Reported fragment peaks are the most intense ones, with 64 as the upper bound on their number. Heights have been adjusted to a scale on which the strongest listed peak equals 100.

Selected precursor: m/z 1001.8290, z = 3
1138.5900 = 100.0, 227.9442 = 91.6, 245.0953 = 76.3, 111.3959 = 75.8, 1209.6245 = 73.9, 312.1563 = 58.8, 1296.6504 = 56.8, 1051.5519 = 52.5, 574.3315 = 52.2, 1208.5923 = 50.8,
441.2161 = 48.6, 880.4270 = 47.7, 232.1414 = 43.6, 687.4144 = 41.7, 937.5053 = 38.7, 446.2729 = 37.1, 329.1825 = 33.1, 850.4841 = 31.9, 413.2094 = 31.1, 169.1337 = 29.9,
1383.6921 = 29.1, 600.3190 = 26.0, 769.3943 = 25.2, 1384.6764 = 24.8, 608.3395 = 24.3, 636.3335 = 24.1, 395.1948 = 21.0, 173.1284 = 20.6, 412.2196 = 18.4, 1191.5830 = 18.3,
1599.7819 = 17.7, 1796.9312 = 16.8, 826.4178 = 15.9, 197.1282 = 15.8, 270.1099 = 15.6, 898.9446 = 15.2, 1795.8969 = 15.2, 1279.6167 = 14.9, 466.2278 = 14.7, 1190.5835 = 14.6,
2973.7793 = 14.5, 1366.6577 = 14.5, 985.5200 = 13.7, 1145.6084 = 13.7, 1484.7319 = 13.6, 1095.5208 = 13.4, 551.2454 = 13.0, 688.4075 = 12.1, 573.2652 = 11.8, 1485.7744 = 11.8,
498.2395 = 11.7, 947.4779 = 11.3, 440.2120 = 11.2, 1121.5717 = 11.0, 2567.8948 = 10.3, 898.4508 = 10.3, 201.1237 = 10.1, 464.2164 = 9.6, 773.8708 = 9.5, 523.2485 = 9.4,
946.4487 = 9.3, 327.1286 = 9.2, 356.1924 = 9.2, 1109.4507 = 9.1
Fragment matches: 169.1337 = PV-CO internal | 173.1284 = a(2) | 197.1282 = PV internal | 201.1237 = b(2) | 232.1414 = y(2) | 245.0953 = PM[+15.9949] internal | 270.1099 = GPD internal | 312.1563 = b(3)-NH3 | 327.1286 = GPDG internal | 329.1825 = b(3) | 441.2161 = PM[+15.9949]PV internal | 446.2729 = y(4) | 466.2278 = PVGPD internal | 498.2395 = PM[+15.9949]PVG internal | 523.2485 = PVGPDG internal | 573.2652 = b(5) | 574.3315 = y(5) | 687.4144 = y(6) | 769.3943 = b(7) | 826.4178 = b(8) | 850.4841 = y(7) | 898.4508 = y(17)^2 | 898.9446 = y(17)^2 13C | 937.5053 = y(8) | 1051.5519 = y(9) | 1095.5208 = b(11) | 1121.5717 = y(10)-NH3 | 1138.5900 = y(10) | 1190.5835 = b(12)-H2O | 1191.5830 = b(12)-NH3 | 1208.5923 = b(12) | 1209.6245 = y(11) | 1279.6167 = y(12)-NH3 | 1296.6504 = y(12) | 1366.6577 = y(13)-NH3 | 1383.6921 = y(13) | 1484.7319 = y(14) | 1599.7819 = y(15) | 1795.8969 = y(17)
Interpretation: TVQPM[+15.9949]PVGPDGLPVDTSSASNSYIQTLGR [almost certain]
Mods: oxidation on M5 | Intensity explained: 68% | Bonds covered: 20 of 28 | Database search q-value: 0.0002 | Order taken from the database: T1-V2, P4-M5, P6-V7, P9-G11, P13-V14, T26-L27, G28-R29

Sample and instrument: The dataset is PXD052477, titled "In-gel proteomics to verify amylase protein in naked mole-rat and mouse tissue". Species in the dataset: Mus musculus and Heterocephalus glaber. Sample details: extract: in-gel tryptic digest. The proteins underwent trypsin digestion. The fragmentation method was HCD, and the measurements were made on Orbitrap Exploris 480.